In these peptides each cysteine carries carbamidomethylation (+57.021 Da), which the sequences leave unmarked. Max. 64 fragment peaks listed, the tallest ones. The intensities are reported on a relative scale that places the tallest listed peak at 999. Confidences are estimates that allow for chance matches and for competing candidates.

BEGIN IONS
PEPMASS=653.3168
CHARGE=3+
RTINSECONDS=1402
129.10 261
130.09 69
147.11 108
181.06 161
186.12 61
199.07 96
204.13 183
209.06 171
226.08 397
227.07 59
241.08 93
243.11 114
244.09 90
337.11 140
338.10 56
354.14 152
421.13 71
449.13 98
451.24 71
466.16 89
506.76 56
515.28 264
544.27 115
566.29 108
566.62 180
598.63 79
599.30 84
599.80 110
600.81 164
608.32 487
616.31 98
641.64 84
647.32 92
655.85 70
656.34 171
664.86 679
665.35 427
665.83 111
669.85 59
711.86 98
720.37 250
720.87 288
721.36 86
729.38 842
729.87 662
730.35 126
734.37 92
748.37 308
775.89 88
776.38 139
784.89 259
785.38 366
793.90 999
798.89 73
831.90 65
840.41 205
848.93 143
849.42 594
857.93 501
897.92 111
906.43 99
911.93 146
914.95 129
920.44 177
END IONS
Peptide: ENQEELGETRRPWEGK
ID confidence: confident
Molecular formula: C82H128N26O30
Monoisotopic mass: 1956.9290 Da
Precursor mass error: -0.2 ppm
Bonds covered: 10 of 15
Measured neutral mass: 1956.929 Da
Order not fixed by the main ion series: G7-E8, T9-R11, P12-E14
Peak assignments: 147.11 (y1); 204.13 (y2); 616.31 (y5); 515.28 (y8 2+); 608.32 (y10 2+); 664.86 (y11 2+); 729.38 (y12 2+); 793.90 (y13 2+); 857.93 (y14 2+); 914.95 (y15 2+); 244.09 (b2); 129.10 (y1-H2O); 130.09 (y1-NH3); 186.12 (y2-H2O); 599.30 (y10-H2O 2+); 599.80 (y10-NH3 2+); 655.85 (y11-H2O 2+); 656.34 (y11-NH3 2+); 720.37 (y12-H2O 2+); 720.87 (y12-NH3 2+); 784.89 (y13-H2O 2+); 785.38 (y13-NH3 2+); 848.93 (y14-H2O 2+); 849.42 (y14-NH3 2+); 226.08 (b2-H2O); 227.07 (b2-NH3); 354.14 (b3-H2O); 647.32 (parent-H2O 3+); 243.11 (int. NQ)

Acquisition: The sample: run type: standard. Fragmented by HCD. Sample: chemically synthesised peptides.